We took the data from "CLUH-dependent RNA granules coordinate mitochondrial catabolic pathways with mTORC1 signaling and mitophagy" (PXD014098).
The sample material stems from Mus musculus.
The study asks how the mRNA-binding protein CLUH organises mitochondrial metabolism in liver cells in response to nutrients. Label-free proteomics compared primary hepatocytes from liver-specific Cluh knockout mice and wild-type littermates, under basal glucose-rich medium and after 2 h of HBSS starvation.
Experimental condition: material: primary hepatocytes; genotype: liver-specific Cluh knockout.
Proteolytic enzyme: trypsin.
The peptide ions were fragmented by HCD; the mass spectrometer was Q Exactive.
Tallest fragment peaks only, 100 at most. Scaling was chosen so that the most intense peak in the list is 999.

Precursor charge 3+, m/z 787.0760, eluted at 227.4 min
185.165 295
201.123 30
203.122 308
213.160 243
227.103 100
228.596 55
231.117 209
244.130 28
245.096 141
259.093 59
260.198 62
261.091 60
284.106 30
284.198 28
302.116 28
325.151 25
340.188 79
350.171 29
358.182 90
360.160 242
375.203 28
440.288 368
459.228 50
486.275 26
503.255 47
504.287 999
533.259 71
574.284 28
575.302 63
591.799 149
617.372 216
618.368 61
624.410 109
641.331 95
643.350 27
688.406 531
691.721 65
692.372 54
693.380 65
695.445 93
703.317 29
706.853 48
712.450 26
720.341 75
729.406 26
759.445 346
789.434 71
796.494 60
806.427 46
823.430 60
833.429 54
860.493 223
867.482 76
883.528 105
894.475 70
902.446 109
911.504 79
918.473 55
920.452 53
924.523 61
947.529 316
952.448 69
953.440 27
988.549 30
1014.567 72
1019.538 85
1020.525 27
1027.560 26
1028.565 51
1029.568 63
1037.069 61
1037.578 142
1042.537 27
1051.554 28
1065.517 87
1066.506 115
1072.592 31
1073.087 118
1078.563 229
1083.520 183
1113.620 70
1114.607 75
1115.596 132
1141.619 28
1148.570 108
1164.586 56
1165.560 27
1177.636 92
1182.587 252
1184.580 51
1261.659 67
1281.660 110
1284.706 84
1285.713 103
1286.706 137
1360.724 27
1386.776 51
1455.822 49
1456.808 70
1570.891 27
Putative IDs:
  VMEVNFLSYVVMSTAALPM[+15.9949]LK - confident
Precursor mass error: +1.0 ppm | Explained intensity: 59% | Bonds covered: 16 of 20 | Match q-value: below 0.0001 | Protein's organism: Mus musculus | Stretches of unproven order: V1-M2, N5-F6, P18-M19, L20-K21
Peak identities: {"y2 +LK": 260.198, "y4 +PM[+15.9949]": 504.287, "y5 +L": 617.372, "y6 +A": 688.406, "y7 +A": 759.445, "y8 +T": 860.493, "y9 +S": 947.529, "y10 +M": 1078.563, "y11 +V": 1177.636, "b2 +VM": 231.117, "b3 +E": 360.160, "b4 +V": 459.228, "b6 +NF": 720.341, "b7 +L": 833.429, "b8 +S": 920.452, "b9 +Y": 1083.520, "b10 +V": 1182.587, "b11 +V": 1281.660, "y4-CH4SO": 440.288, "y4-H2O": 486.275, "y4-NH3²⁺": 244.130, "y6-CH4SO": 624.410, "y7-CH4SO": 695.445, "y8-CH4SO": 796.494, "y9-CH4SO": 883.528, "y10-CH4SO": 1014.567, "b6-NH3": 703.317, "b8-H2O": 902.446, "b9-H2O": 1065.517, "b10-H2O": 1164.586, "b10-NH3": 1165.560, "a2": 203.122, "internal LS": 201.123, "internal PM[+15.9949]": 245.096, "internal ME": 261.091, "internal SYV": 350.171, "internal LPM[+15.9949]": 358.182, "internal NFL": 375.203}